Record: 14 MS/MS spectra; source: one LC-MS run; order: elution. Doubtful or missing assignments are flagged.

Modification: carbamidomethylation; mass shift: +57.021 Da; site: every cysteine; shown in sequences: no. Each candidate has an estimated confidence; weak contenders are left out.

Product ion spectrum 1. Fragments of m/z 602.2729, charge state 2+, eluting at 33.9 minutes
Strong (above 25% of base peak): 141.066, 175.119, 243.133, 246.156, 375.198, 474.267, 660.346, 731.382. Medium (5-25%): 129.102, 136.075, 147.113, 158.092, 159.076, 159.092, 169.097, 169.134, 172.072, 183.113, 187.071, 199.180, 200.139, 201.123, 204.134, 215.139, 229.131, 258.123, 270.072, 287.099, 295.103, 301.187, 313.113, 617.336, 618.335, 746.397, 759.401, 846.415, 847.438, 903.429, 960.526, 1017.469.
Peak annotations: 175.119 [y1], 246.156 [y2], 375.198 [y3], 474.267 [y4], 660.346 [y5], 731.382 [y6], 846.415 [y7], 903.429 [y8], 1017.469 [y9], 187.071 [b2], 158.092 [y1-NH3], 229.131 [y2-NH3], 159.076 [a2], 172.072 [int(NG)], 258.123 [int(AW)], 287.099 [int(DNG)], 159.092 [imm. W]
ID: ADNGDAWVEAR
Match confidence: confident
Observed mass: 1202.531 Da
Residues whose order the peaks leave open: A1-D2

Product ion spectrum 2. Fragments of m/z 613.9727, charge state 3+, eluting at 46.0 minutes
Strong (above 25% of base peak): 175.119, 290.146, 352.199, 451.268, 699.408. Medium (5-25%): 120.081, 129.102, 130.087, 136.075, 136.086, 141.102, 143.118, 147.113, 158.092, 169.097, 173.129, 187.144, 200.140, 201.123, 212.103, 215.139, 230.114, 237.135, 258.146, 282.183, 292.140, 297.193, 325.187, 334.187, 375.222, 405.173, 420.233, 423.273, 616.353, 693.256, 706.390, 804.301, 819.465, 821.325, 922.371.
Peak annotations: 175.119 [y1], 290.146 [y2], 215.139 [b2], 352.199 [b3], 451.268 [b4], 325.187 [b6(2+)], 706.390 [b7], 819.465 [b8], 158.092 [y1-NH3], 334.187 [b3-H2O], 187.144 [a2], 423.273 [a4], 173.129 [int(VT-CO)], 201.123 [int(VT)], 212.103 [int(TQ-H2O)], 230.114 [int(TQ)], 237.135 [int(HV)]
ID: ITHVPTGLVTQCQNDR as its M+1 isotope
Match confidence: leaning
Observed mass: 1838.896 Da (M+1 peak)

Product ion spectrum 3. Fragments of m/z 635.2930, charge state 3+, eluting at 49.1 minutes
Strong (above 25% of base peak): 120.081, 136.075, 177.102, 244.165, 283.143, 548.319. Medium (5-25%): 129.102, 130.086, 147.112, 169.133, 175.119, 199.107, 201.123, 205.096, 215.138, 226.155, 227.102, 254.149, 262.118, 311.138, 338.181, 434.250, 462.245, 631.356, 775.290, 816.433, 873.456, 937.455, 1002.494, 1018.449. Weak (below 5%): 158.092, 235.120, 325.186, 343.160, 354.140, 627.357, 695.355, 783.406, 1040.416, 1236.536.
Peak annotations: 147.112 [y1], 244.165 [y2], 1018.449 [y10], 311.138 [b2], 129.102 [y1-H2O], 130.086 [y1-NH3], 226.155 [y2-H2O], 283.143 [a2], 235.120 [int(HP)], 254.149 [int(PVG)], 262.118 [int(FN)], 325.186 [int(PVGA)], 343.160 [int(PSGT)], 462.245 [int(PVGAH)], 120.081 [imm. F], 136.075 [imm. Y]
ID: YFNPVGAHPSGTMGEDPK
Match confidence: tentative
Observed mass: 1902.857 Da

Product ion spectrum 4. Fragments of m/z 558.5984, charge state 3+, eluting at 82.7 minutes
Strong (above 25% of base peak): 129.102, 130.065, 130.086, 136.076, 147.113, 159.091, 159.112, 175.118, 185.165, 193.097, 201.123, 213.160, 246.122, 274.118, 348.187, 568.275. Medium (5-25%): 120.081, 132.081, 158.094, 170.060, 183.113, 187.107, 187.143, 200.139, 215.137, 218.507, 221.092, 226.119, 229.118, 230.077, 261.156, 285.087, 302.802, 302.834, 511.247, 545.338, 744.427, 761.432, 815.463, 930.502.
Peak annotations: 147.113 [y1], 261.156 [y2], 348.187 [y3], 511.247 [y4], 568.275 [y5], 213.160 [b2], 129.102 [y1-H2O], 130.086 [y1-NH3], 185.165 [a2], 136.076 [imm. Y], 159.091 [imm. W]
ID: LVSWYDNEVGYSNK
Match confidence: fairly confident
Observed mass: 1672.773 Da
Residues whose order the peaks leave open: L1-V2, S3-V9

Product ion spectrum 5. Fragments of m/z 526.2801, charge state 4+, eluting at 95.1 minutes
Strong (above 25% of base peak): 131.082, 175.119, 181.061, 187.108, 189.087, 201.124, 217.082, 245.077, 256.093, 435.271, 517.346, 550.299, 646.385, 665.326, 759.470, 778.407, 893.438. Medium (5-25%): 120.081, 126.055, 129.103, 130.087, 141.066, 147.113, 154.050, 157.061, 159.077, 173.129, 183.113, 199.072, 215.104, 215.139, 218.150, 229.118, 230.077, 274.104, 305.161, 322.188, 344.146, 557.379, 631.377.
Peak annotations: 147.113 [y1], 218.150 [y2], 201.124 [b2], 893.438 [b15(2+)], 129.103 [y1-H2O], 130.087 [y1-NH3], 778.407 [y13-NH3(2+)], 183.113 [b2-H2O], 173.129 [a2]
ID: ISELSEEQIDKLRDEVAK
Match confidence: tentative
Observed mass: 2101.091 Da
Probable co-eluting peptide: ASDLDDLFR, 2+, precursor 526.26. Ions: 159.077 [b2], 175.119 [y1], 274.104 [b3], 322.188 [y2], 435.271 [y3], 550.299 [y4], 665.326 [y5]

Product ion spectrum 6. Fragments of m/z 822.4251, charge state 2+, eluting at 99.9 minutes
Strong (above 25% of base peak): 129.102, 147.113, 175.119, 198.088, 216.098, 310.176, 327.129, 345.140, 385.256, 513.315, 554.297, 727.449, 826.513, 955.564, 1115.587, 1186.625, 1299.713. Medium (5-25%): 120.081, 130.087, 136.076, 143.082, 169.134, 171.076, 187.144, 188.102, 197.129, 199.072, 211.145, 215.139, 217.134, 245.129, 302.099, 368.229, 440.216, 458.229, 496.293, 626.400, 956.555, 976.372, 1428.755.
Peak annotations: 175.119 [y1], 385.256 [y3], 513.315 [y4], 626.400 [y5], 727.449 [y6], 826.513 [y7], 955.564 [y8], 1115.587 [y9], 1186.625 [y10], 1299.713 [y11], 1428.755 [y12], 216.098 [b2], 345.140 [b3], 458.229 [b4], 368.229 [y3-NH3], 496.293 [y4-NH3], 198.088 [b2-H2O], 199.072 [b2-NH3], 327.129 [b3-H2O], 440.216 [b4-H2O], 188.102 [a2], 187.144 [int(TL-CO)], 197.129 [int(TL-H2O)], 211.145 [int(PL)], 215.139 [int(TL)]
ID: NTELACEVTLQPLR
Match confidence: confident
Observed mass: 1642.836 Da
Residues whose order the peaks leave open: N1-T2, P12-L13

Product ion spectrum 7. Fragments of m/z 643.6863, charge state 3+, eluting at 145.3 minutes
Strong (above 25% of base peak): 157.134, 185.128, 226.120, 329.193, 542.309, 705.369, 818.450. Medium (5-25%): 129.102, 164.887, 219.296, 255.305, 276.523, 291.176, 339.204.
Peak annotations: 329.193 [y3], 542.309 [y5], 705.369 [y6], 818.450 [y7], 185.128 [b2], 157.134 [a2], 226.120 [int(PQ)], 339.204 [int(LPQ)]
ID: AISESTALPQILYNVPGR
Match confidence: fairly confident
Observed mass: 1928.037 Da
Residues whose order the peaks leave open: A1-I2, S3-I11, N14-V15, P16-R18

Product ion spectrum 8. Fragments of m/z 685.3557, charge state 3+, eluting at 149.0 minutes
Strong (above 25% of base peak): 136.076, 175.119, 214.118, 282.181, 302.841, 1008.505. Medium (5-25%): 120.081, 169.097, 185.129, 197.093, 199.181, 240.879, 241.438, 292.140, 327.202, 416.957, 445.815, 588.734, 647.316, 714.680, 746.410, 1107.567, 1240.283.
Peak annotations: 175.119 [y1], 746.410 [y6], 1008.505 [y8], 1107.567 [y9], 214.118 [b2], 327.202 [b3], 197.093 [b2-NH3], 292.140 [int(PGH)], 120.081 [imm. F]
ID: VNIIDTPGHVDFTIEVER
Match confidence: fairly confident
Observed mass: 2053.045 Da
Residues whose order the peaks leave open: V1-N2, I4-H9, D11-F12, T13-E17

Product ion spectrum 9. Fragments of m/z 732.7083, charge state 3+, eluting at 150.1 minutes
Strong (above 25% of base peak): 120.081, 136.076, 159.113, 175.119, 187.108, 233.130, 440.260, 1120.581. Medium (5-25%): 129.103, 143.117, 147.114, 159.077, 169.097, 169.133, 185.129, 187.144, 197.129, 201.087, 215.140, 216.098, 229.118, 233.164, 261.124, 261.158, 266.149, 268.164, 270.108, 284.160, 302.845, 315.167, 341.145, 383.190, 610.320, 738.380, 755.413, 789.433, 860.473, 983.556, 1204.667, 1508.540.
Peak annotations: 147.114 [y1], 187.144 [y3(2+)], 789.433 [y7], 860.473 [y8], 1120.581 [y10], 187.108 [b2], 129.103 [y1-H2O], 169.097 [b2-H2O], 159.113 [a2], 266.149 [int(PVS-H2O)], 284.160 [int(PVS)], 136.076 [imm. Y]
ID: SVLDSQPVSYPYASAEELLK
Match confidence: fairly confident
Observed mass: 2195.103 Da
Residues whose order the peaks leave open: S1-V2, L3-Y10, P11-Y12, S14-E17

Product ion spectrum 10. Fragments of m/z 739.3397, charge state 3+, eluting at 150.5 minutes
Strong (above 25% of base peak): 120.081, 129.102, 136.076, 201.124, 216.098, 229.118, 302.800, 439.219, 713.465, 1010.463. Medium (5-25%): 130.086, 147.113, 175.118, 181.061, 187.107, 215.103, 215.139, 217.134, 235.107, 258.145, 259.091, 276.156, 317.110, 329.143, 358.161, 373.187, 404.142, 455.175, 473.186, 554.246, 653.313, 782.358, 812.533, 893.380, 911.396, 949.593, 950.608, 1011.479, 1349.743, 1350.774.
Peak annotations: 147.113 [y1], 276.156 [y2], 439.219 [y3], 554.246 [y4], 653.313 [y5], 782.358 [y6], 911.396 [y7], 1010.463 [y8], 187.107 [b2], 129.102 [y1-H2O], 130.086 [y1-NH3], 258.145 [y2-H2O], 893.380 [y7-H2O], 201.124 [int(VE-CO)], 215.103 [int(VD)], 229.118 [int(VE)], 259.091 [int(EE)], 358.161 [int(VEE)], 373.187 [int(GPFA)], 473.186 [int(EEVD)], 120.081 [imm. F], 136.076 [imm. Y]
ID: VSDGPFADFNGVVEEVDYEK
Match confidence: fairly confident
Observed mass: 2214.997 Da
Residues whose order the peaks leave open: V1-S2, D3-V12

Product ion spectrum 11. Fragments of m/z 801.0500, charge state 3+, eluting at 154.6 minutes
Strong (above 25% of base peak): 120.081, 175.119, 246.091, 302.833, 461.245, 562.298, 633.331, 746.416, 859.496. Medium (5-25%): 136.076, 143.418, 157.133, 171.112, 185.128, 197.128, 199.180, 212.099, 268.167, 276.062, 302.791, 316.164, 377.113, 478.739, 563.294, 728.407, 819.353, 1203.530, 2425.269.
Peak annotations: 175.119 [y1], 461.245 [y5], 562.298 [y6], 633.331 [y7], 746.416 [y8], 859.496 [y9], 819.353 [b7], 316.164 [y3-NH3], 728.407 [y8-H2O], 157.133 [int(AL-CO)], 185.128 [int(AL)], 377.113 [int(TCD)], 120.081 [imm. F], 136.076 [imm. Y]
ID: LFGDEQEYTCDALIIATGASAR
Match confidence: fairly confident
Observed mass: 2400.128 Da
Residues whose order the peaks leave open: L1-E7, Y8-L13, G18-A21

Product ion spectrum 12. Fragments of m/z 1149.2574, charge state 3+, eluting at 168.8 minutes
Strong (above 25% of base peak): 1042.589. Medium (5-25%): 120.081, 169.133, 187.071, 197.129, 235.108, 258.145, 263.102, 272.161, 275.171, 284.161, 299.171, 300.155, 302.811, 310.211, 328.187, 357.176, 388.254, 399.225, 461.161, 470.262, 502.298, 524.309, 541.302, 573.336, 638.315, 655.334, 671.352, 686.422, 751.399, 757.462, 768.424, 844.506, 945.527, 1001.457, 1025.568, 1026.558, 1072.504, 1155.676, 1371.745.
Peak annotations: 275.171 [y2], 388.254 [y3], 502.298 [y4], 573.336 [y5], 686.422 [y6], 757.462 [y7], 945.527 [y9], 1042.589 [y10], 1155.676 [y11], 1371.745 [y13], 187.071 [b2], 300.155 [b3], 399.225 [b4], 1001.457 [b10], 1072.504 [b11], 258.145 [y2-NH3], 1025.568 [y10-NH3], 751.399 [y14-NH3(2+)], 272.161 [a3], 169.133 [int(PV-CO)], 197.129 [int(PV)], 235.108 [int(FS)], 263.102 [int(DF)], 284.161 [int(SPV)], 299.171 [int(LAN)], 310.211 [int(PVI)], 328.187 [int(IVD)], 357.176 [int(PTSA)], 470.262 [int(PTSAL)], 524.309 [int(PVIVD)], 120.081 [imm. F]
ID: GEIVNSACGLAASSSPVIVDFSEIPTSALANLQK
Match confidence: fairly confident
Observed mass: 3444.750 Da
Residues whose order the peaks leave open: G1-E2, N5-L10, A12-F21, S22-E23, T26-S27, Q33-K34

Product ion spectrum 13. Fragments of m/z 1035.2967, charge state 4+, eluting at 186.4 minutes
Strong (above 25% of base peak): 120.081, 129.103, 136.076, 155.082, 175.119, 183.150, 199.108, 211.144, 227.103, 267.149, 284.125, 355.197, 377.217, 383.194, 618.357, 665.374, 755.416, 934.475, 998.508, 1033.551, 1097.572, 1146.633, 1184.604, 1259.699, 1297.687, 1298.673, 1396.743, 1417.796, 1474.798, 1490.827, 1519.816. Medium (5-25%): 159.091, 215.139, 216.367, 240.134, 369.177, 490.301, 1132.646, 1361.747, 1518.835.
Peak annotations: 175.119 [y1], 377.217 [y3], 490.301 [y4], 618.357 [y5], 755.416 [y6], 998.508 [y8], 1097.572 [y9], 1184.604 [y10], 1297.687 [y11], 1396.743 [y12], 665.374 [b5], 934.475 [b8], 1033.551 [b9], 1146.633 [b10], 1417.796 [b13], 1518.835 [b14], 267.149 [a2], 155.082 [int(PG)], 183.150 [int(PL-CO)], 199.108 [int(TP)], 211.144 [int(PL)], 215.139 [int(TL)], 227.103 [int(PE)], 284.125 [int(PEG)], 369.177 [int(PGDV)], 383.194 [int(PEGV)], 120.081 [imm. F]
ID: FFTLRPGDVILTGTPEGVGPLASGDMLVLSVNEHQLTTR
Match confidence: fairly confident
Observed mass: 4137.158 Da
Residues whose order the peaks leave open: F1-R5, P6-D8, L11-G13, P15-L27, N32-E33

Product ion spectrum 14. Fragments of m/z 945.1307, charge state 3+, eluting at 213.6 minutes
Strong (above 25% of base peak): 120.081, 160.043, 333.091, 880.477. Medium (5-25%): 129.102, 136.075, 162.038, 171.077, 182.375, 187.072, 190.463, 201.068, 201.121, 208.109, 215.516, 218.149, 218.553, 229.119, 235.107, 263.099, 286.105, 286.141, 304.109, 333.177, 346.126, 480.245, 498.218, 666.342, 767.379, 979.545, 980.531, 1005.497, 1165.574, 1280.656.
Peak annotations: 218.149 [y2], 333.177 [y3], 480.245 [y4], 666.342 [y6], 880.477 [y8], 979.545 [y9], 1005.497 [b10], 201.121 [y2-NH3], 129.102 [a2], 187.072 [int(DA)], 229.119 [int(EV)], 286.141 [int(DAV)], 346.126 [int(TED)], 120.081 [imm. F], 136.075 [imm. Y]
ID: GVLGYTEDAVVSTDFNGEVLTSVFDAK
Match confidence: fairly confident
Observed mass: 2832.370 Da
Residues whose order the peaks leave open: G1-V10, V11-E18, L20-T21, S22-V23, A26-K27

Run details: The study covers Candida albicans and Proteus mirabilis HI4320. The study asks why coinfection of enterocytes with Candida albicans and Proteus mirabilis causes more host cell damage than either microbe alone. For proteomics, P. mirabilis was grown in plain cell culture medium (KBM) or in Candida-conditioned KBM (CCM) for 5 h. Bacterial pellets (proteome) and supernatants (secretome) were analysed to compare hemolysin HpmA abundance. Conditions of this sample: strain: HI4320; medium: KBM cell culture medium; treatment: none (unconditioned medium); time: 5 h. Protein digestion was performed with trypsin. The spectra were recorded on Q Exactive HF.